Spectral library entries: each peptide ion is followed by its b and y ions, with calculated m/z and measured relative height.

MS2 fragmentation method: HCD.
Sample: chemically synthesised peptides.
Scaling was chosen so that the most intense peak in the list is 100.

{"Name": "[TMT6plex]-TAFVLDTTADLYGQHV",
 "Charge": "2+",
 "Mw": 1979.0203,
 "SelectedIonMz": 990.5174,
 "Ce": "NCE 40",
 "data": {"255.145": [100, "y2"],"331.218": [40, "b1"],"383.204": [2, "y3"],"402.255": [62, "b2"],"440.225": [10, "y4"],"502.246": [2, "y9++"],"549.323": [90, "b3"],"603.289": [4, "y5"],"648.392": [78, "b4"],"716.373": [3, "y6"],"761.476": [28, "b5"],"876.503": [47, "b6"],"977.551": [9, "b7"],"1078.598": [3, "b8"],"1149.635": [3, "b9"],"1264.662": [18, "b10"],"1377.746": [2, "b11"]}}

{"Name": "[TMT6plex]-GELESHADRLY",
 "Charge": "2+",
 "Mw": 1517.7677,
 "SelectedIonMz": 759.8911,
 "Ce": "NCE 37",
 "data": {"182.081": [14, "y1"],"287.192": [10, "b1"],"416.234": [100, "b2"],"441.730": [15, "b6++"],"451.266": [51, "y3"],"477.248": [10, "b7++"],"529.318": [22, "b3"],"534.762": [26, "b8++"],"566.293": [5, "y4"],"612.812": [30, "b9++"],"637.330": [21, "y5"],"658.361": [54, "b4"],"669.354": [6, "b10++"],"745.393": [63, "b5"],"774.389": [12, "y6"],"861.421": [29, "y7"],"882.452": [16, "b6"],"953.489": [6, "b7"],"990.464": [9, "y8"],"1068.516": [28, "b8"],"1103.548": [18, "y9"],"1232.591": [6, "y10"]}}

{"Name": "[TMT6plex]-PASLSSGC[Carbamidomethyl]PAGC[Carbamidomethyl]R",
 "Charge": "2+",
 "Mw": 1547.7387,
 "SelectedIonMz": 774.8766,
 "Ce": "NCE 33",
 "data": {"175.119": [67, "y1"],"335.150": [8, "y2"],"392.171": [13, "y3"],"398.260": [82, "b2"],"485.292": [69, "b3"],"560.261": [51, "y5"],"598.376": [59, "b4"],"685.408": [43, "b5"],"772.440": [27, "b6"],"777.313": [40, "y7"],"829.462": [25, "b7"],"864.345": [30, "y8"],"951.377": [76, "y9"],"989.492": [100, "b8"],"1064.461": [34, "y10"],"1151.493": [46, "y11"],"1157.582": [23, "b10"],"1214.604": [15, "b11"],"1222.530": [22, "y12"],"1374.634": [20, "b12"]}}

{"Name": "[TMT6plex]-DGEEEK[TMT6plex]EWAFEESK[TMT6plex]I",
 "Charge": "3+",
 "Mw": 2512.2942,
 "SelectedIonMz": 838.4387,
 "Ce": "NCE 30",
 "data": {"345.197": [66, "b1"],"402.219": [9, "b2"],"489.360": [18, "y2"],"531.261": [23, "b3"],"573.806": [33, "b6++"],"576.392": [49, "y3"],"638.327": [100, "b7++"],"660.304": [23, "b4"],"705.434": [42, "y4"],"731.367": [68, "b8++"],"766.885": [98, "b9++"],"789.346": [22, "b5"],"834.477": [51, "y5"],"840.419": [38, "b10++"],"862.985": [31, "y10++"],"904.941": [28, "b11++"],"927.506": [15, "y11++"],"969.462": [27, "b12++"],"981.545": [44, "y6"],"992.027": [13, "y12++"],"1012.978": [6, "b13++"],"1052.583": [33, "y7"],"1085.059": [12, "y14++"],"1238.662": [16, "y8"],"1275.647": [8, "b7"],"1367.704": [5, "y9"]}}

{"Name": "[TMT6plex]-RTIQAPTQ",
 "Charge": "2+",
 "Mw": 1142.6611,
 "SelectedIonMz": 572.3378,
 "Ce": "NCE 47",
 "data": {"147.076": [100, "y1"],"248.124": [46, "y2"],"345.177": [26, "y3"],"364.734": [95, "b4++"],"400.253": [27, "b5++"],"448.779": [19, "b6++"],"600.403": [39, "b3"],"728.462": [51, "b4"]}}

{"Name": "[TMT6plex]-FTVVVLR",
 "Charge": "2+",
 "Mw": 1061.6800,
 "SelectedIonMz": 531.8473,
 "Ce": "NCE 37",
 "data": {"175.119": [95, "y1"],"288.203": [7, "y2"],"377.239": [19, "b1"],"387.271": [4, "y3"],"478.286": [19, "b2"],"486.340": [7, "y4"],"577.355": [58, "b3"],"585.408": [9, "y5"],"676.423": [100, "b4"],"686.456": [29, "y6"],"775.492": [70, "b5"],"888.576": [16, "b6"]}}

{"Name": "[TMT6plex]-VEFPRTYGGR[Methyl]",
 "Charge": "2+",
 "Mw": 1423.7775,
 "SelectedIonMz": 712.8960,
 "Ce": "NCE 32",
 "data": {"189.135": [77, "y1"],"329.239": [40, "b1"],"410.725": [9, "y7++"],"458.281": [73, "b2"],"466.241": [11, "y4"],"484.259": [100, "y8++"],"567.289": [20, "y5"],"605.350": [34, "b3"],"967.511": [22, "y8"],"1096.553": [11, "y9"],"1236.657": [13, "b9"]}}

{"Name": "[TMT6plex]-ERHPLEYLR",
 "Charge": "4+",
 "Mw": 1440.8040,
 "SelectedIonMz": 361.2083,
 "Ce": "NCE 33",
 "data": {"175.119": [32, "y1"],"218.129": [10, "b3+++"],"226.137": [1, "y3++"],"250.480": [3, "b4+++"],"258.161": [29, "b2++"],"288.203": [26, "y2"],"326.690": [100, "b3++"],"359.213": [5, "b1"],"375.216": [22, "b4++"],"395.727": [2, "y6++"],"431.758": [16, "b5++"],"451.266": [27, "y3"],"496.280": [11, "b6++"],"515.314": [27, "b2"],"580.309": [25, "y4"],"693.393": [8, "y5"]}}

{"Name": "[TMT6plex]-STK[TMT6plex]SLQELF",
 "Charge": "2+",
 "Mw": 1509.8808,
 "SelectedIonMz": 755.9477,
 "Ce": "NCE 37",
 "data": {"166.086": [4, "y1"],"279.170": [3, "y2"],"317.202": [6, "b1"],"418.250": [4, "b2"],"431.774": [13, "b4++"],"488.316": [20, "b5++"],"552.345": [55, "b6++"],"616.866": [100, "b7++"],"673.408": [21, "b8++"],"775.508": [4, "b3"],"862.540": [5, "b4"],"975.624": [5, "b5"],"1093.646": [1, "y7"],"1103.682": [4, "b6"],"1194.693": [2, "y8"],"1232.725": [3, "b7"]}}

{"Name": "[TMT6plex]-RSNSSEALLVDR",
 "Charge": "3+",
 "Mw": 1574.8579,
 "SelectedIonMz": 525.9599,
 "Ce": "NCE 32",
 "data": {"175.119": [100, "y1"],"193.639": [5, "b1++"],"237.155": [4, "b2++"],"251.653": [1, "y4++"],"290.146": [8, "y2"],"294.177": [5, "b3++"],"337.693": [6, "b4++"],"381.209": [9, "b5++"],"389.214": [24, "y3"],"445.730": [46, "b6++"],"481.249": [49, "b7++"],"502.298": [48, "y4"],"537.791": [69, "b8++"],"587.346": [1, "b3"],"594.333": [46, "b9++"],"615.382": [26, "y5"],"643.867": [11, "b10++"],"686.420": [34, "y6"],"701.380": [65, "b11++"],"815.462": [12, "y7"],"890.453": [7, "b6"],"902.494": [8, "y8"],"961.490": [12, "b7"],"989.526": [3, "y9"],"1074.574": [11, "b8"],"1103.569": [3, "y10"],"1187.658": [3, "b9"],"1190.601": [1, "y11"]}}

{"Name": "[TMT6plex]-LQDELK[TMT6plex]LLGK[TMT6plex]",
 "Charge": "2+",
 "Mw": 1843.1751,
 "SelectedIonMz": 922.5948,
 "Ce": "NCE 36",
 "data": {"343.254": [61, "b1"],"376.276": [73, "y1"],"433.297": [78, "y2"],"471.313": [30, "b2"],"546.381": [57, "y3"],"565.407": [17, "y6++"],"586.340": [100, "b3"],"593.366": [30, "b6++"],"629.929": [68, "y7++"],"649.908": [27, "b7++"],"659.465": [42, "y4"],"706.450": [46, "b8++"],"715.382": [37, "b4"],"751.471": [12, "y9++"],"828.466": [32, "b5"],"1016.723": [29, "y5"],"1129.807": [33, "y6"],"1185.724": [86, "b6"],"1258.850": [49, "y7"],"1298.808": [48, "b7"],"1373.877": [31, "y8"],"1411.892": [44, "b8"],"1468.914": [12, "b9"],"1501.935": [26, "y9"]}}

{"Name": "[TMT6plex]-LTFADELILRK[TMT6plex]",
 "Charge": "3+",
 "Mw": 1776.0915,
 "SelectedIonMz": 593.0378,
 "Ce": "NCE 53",
 "data": {"323.234": [5, "y3++"],"343.254": [86, "b1"],"376.276": [100, "y1"],"436.318": [5, "y5++"],"444.302": [67, "b2"],"500.839": [10, "y6++"],"532.377": [5, "y2"],"591.370": [43, "b3"],"662.407": [24, "b4"],"777.434": [90, "b5"],"906.477": [29, "b6"],"1000.672": [5, "y6"]}}